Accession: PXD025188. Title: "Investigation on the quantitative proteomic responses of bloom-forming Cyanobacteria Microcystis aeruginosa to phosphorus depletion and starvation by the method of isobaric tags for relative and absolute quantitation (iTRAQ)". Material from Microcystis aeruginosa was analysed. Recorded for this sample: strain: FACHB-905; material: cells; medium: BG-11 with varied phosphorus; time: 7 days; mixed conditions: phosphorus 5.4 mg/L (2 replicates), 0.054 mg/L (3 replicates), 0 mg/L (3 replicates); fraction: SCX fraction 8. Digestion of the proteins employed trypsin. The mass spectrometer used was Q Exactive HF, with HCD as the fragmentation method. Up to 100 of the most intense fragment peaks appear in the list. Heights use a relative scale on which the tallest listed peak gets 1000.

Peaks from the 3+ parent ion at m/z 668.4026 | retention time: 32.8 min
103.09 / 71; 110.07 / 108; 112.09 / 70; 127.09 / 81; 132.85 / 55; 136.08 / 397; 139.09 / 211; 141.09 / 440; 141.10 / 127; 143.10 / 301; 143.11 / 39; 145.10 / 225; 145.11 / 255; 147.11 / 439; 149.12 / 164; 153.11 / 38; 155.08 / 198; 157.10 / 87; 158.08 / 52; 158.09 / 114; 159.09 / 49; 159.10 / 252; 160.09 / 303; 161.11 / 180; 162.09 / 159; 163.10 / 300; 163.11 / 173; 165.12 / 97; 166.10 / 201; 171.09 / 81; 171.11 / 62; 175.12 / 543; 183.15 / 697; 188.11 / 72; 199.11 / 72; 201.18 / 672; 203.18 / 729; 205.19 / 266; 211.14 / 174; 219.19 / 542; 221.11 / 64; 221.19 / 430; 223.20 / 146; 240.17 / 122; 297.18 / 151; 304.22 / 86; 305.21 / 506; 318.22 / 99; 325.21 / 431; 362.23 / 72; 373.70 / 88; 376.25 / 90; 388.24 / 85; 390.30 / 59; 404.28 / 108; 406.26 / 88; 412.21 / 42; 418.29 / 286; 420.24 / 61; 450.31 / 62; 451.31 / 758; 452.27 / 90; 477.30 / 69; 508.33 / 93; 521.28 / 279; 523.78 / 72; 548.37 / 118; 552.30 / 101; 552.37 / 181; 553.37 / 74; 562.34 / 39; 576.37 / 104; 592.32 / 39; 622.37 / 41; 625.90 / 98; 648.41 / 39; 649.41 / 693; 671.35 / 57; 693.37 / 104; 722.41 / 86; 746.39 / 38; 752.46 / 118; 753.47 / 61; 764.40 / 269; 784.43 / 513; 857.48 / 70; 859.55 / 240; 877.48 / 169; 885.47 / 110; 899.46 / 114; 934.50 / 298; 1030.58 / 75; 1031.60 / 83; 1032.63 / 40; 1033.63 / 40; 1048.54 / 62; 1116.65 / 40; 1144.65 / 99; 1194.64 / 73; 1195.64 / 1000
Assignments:
451.31,y1 +K(itraq8)
552.37,y2 +T
649.41,y3 +P
325.21,y3²⁺
859.55,y5 +PL
406.26,b1 +(itraq8)-T
521.28,b2 +N(deam)
592.32,b3 +A
693.37,b4 +T
764.40,b5 +A
877.48,b6 +I
934.50,b7 +G
1144.65,b9 +PI
746.39,b5-H2O
1116.65,a9
305.21,intact tag
Candidate sequences:
* (itraq8)-TN(deam)ATAIGPIPLPTK(itraq8), probability 99%
Formula: C77[13C]14H155N21[15N]2O26
Precursor mass error: -3.2 ppm
Bond coverage: 11 of 13
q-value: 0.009
Source protein: Small ribosomal subunit protein uS10 (rpsJ, B0JSD9)
Residues: 35-48
Taxon: Microcystis aeruginosa
Measured neutral mass: 2002.186 Da